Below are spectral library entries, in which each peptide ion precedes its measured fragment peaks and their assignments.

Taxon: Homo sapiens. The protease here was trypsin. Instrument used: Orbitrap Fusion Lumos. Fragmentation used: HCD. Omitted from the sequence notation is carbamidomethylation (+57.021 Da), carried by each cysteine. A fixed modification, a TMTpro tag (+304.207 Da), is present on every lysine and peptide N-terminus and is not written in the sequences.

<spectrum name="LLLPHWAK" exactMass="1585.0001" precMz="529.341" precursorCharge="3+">
<mass>110.072 159.092 166.061 178.406 207.124 230.170 235.119 305.215 322.738 324.146 346.209 371.264 390.304 418.299 423.252 425.796 428.244 439.793 451.321 471.778 518.836 521.356 522.358 531.383 532.833 568.352 616.473 643.465 644.467 708.437 712.941 713.440 714.945 715.447 715.948 741.520 845.495 850.584 878.578 942.548</mass>
<rel>8 10 3 5 15 3 16 4 2 2 3 2 3 17 7 8 2 16 22 7 3 2 49 51 3 3 5 4 100 45 4 5 3 3 4 4 10 2 8 12</rel>
<ion>"immonium H" "immonium W" "" "" "internal PH-CO" "" "internal PH" "cleaved tag" "" "internal HW" "y3-NH3++" "" "a1+" "b1+" "y4++" "" "" "b5++" "y1+" "y5++" "" "" "y2+" "b2+" "b6++" "b7++" "a3+" "" "b3+" "y3+" "" "" "" "" "" "b4+" "y4+" "a5+" "b5+" "y5+"</ion>
</spectrum>
Match confidence: 99%